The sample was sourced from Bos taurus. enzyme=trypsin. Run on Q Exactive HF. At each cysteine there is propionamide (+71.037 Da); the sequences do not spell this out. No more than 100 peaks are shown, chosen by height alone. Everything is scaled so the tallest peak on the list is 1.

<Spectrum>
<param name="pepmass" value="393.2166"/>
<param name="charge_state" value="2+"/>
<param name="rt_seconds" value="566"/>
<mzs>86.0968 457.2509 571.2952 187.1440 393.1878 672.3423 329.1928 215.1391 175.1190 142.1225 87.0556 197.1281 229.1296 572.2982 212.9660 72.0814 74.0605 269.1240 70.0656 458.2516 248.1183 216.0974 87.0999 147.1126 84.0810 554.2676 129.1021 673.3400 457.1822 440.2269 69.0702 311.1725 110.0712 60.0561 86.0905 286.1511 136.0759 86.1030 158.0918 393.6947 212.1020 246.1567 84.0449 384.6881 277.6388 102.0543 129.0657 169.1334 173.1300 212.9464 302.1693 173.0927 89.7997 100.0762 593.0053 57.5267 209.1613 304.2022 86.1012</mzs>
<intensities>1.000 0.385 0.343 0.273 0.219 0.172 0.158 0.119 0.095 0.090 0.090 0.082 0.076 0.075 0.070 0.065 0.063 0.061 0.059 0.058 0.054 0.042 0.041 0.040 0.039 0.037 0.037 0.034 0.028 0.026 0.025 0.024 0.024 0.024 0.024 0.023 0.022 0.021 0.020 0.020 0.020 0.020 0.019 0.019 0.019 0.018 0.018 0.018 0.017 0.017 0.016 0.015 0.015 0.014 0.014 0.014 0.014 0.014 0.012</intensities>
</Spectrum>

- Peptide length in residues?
  The peptide has 7 residues.

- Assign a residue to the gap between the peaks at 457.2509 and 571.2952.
  Between the peaks lies a gap of 114.0443, matching asparagine (N), for which the residue mass is 114.0429.

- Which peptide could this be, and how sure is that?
  ITNPNAR (confidence 0.95)

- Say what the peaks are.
  70.0656 immonium P | 74.0605 immonium T | 86.0968 immonium L/I | 87.0556 immonium N | 158.0918 y1-NH3 | 175.1190 y1 | 187.1440 a2 | 197.1281 b2-H2O | 212.1020 internal NP | 215.1391 b2 | 216.0974 internal TN | 229.1296 y4(2+) | 246.1567 y2 | 277.6388 y5-NH3(2+) | 286.1511 y5(2+) | 311.1725 b3-H2O | 440.2269 y4-NH3 | 457.2509 y4 | 458.2516 y4+i | 554.2676 y5-NH3 | 571.2952 y5 | 572.2982 y5+i | 672.3423 y6 | 673.3400 y6+i

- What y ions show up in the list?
  y1, y2, y4, y5 and y6.